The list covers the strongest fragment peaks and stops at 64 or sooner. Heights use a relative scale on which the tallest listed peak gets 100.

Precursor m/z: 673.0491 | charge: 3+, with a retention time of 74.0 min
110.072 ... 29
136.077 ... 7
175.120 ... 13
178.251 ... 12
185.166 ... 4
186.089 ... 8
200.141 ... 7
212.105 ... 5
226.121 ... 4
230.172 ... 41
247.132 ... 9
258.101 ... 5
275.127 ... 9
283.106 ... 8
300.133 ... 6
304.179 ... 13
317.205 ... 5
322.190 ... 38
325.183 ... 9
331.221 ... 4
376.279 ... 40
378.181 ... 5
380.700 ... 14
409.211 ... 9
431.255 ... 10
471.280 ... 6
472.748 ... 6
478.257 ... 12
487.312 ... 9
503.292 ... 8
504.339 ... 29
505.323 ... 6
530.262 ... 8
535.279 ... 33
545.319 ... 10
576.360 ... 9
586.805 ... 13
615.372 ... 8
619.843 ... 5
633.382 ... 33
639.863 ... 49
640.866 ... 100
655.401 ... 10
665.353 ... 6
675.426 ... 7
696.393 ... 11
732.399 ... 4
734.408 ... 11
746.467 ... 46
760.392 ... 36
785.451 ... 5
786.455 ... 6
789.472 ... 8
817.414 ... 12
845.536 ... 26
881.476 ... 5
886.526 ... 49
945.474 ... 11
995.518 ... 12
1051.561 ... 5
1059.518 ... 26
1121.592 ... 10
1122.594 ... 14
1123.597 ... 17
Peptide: (tmt)-TM(ox)GPQGQNIVIEQK(tmt)
Assignment confidence: 99%
Mods: a TMT 6/10/11-plex tag on the N-terminus, oxidation on M2 and a TMT 6/10/11-plex tag on K14
Monoisotopic mass: 2016.1080 Da
Precursor mass error: +8.7 ppm
Bond coverage: 12 of 13
Source protein: 60 kDa chaperonin (Dhaf_0716, B8FVZ4)
Taxon: Desulfitobacterium hafniense
Neutral mass: 2016.125 Da
What each peak is: 230.172 [whole tag], 300.133 [int(GQN)], 331.221 [b1], 376.279 [y1], 471.280 [b3-CH4SO], 478.257 [b2], 487.312 [y2-NH3], 504.339 [y2], 535.279 [b3], 615.372 [y3-H2O], 633.382 [y3], 696.393 [b5-CH4SO], 732.399 [a5], 746.467 [y4], 760.392 [b5], 817.414 [b6], 845.536 [y5], 881.476 [b7-CH4SO], 945.474 [b7], 995.518 [b8-CH4SO], 1059.518 [b8]

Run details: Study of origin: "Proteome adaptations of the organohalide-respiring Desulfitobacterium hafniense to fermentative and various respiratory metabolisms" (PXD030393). The sample was taken from Desulfitobacterium hafniense DCB-2. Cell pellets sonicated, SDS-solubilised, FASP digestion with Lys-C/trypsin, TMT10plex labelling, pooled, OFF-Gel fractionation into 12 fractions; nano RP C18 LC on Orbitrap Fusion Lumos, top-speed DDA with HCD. Enzyme used for proteolysis: trypsin. Note that the data were acquired on Orbitrap Fusion Lumos with HCD fragmentation.